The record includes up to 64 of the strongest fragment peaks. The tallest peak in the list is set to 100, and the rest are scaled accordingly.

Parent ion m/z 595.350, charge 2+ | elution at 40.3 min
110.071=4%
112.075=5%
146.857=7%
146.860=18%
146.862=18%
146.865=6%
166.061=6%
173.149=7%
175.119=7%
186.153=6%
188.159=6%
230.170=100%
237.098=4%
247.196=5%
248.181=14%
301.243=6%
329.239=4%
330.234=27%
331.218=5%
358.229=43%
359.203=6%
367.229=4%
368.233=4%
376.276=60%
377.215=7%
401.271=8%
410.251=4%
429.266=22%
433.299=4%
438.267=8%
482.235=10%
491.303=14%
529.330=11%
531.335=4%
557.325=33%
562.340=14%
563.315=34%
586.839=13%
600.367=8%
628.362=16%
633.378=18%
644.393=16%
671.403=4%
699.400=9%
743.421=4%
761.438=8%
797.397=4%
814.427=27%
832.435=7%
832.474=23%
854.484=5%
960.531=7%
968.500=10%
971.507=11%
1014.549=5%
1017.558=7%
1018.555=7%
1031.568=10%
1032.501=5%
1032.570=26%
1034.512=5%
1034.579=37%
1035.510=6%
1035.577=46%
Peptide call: [TMT6plex]-QAQAADK[TMT6plex] - very strong, 98%
Modifications: a TMT 6/10/11-plex tag on the N-terminus and a TMT 6/10/11-plex tag on K7
Elemental formula: C45[13C]8H90N12[15N]2O16
Monoisotopic mass: 1188.6868 Da
Backbone bonds with an ion: 6 of 6
Order not shown by the fragments: none
Ions assigned:
230.170	whole tag
330.234	a_1
358.229	b_1
376.276	y_1
401.271	a_2
429.266	b_2
491.303	y_2
529.330	a_3
557.325	b_3
562.340	y_3
586.839	precursor-NH3++
600.367	a_4
628.362	b_4
633.378	y_4
671.403	a_5
699.400	b_5
743.421	y_5-H2O
761.438	y_5
797.397	b_6-NH3
814.427	b_6
832.474	y_6

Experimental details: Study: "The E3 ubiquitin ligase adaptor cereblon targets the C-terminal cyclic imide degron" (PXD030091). Species listed for the study: Homo sapiens and Bos taurus. Protease used: trypsin. Acquisition: HCD on Orbitrap Fusion Lumos.